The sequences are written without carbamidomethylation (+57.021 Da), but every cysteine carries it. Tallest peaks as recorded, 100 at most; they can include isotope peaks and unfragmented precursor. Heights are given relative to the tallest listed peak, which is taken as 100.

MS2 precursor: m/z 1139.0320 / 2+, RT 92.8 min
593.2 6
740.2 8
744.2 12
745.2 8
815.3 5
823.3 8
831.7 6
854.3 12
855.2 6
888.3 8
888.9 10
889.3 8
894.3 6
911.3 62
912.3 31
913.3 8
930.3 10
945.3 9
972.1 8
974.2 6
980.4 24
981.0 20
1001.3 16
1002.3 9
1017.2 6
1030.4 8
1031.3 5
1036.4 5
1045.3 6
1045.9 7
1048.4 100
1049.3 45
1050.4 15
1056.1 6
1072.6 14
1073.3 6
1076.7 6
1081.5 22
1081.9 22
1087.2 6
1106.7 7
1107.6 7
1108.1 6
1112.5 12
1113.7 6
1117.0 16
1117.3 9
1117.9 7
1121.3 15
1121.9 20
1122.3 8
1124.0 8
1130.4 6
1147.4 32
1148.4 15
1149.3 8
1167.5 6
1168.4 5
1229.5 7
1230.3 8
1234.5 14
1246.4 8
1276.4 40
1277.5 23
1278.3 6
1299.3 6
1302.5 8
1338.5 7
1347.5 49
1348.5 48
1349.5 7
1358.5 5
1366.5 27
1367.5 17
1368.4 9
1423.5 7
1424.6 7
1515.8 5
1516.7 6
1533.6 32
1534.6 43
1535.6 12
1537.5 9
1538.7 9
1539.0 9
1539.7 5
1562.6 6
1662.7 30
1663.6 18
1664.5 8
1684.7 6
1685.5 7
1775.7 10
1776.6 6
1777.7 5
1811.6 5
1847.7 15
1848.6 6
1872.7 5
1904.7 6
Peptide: DSDALLEWAEVHGNFYGTPR
Estimated probability: 0.99
Theoretical neutral mass: 2276.0498 Da
Explained intensity: 61%
Cleavages seen: 15 of 19
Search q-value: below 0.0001
Order taken from the database: S2-D3, A4-L5, T18-R20
Peak assignments: y(5) (593.2), y(6) (740.2), b(7) (744.2), y(7) (854.3), y(7) isotope (855.2), y(15)^2+ (888.3), y(8)-17 (894.3), y(8) (911.3), y(8) isotope (912.3), b(8) (930.3), y(17)^2+ (980.4), b(9) (1001.3), b(9) isotope (1002.3), y(9)-18 (1030.4), y(9) (1048.4), y(9) isotope (1049.3), y(19)^2+ (1081.9), y(10) (1147.4), y(10) isotope (1148.4), b(11) (1229.5), y(11) (1276.4), y(11) isotope (1277.5), a(12) (1338.5), y(12) (1347.5), y(12) isotope (1348.5), b(12) (1366.5), b(12) isotope (1367.5), b(13) (1423.5), b(13) isotope (1424.6), y(13)-17 (1516.7), y(13) (1533.6), b(14) (1537.5), b(14) isotope (1538.7), y(14) (1662.7), y(14) isotope (1663.6), b(15) (1684.7), b(15) isotope (1685.5), y(15) (1775.7), y(15) isotope (1776.6), b(16) (1847.7), b(16) isotope (1848.6), b(17) (1904.7)

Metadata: The sample was taken from Rhizobium cf. leguminosarum. Digest: trypsin. MS instrument: LTQ Orbitrap Elite | fragmentation: CID. Fragments were measured at unit resolution, so match them within 0.5 m/z.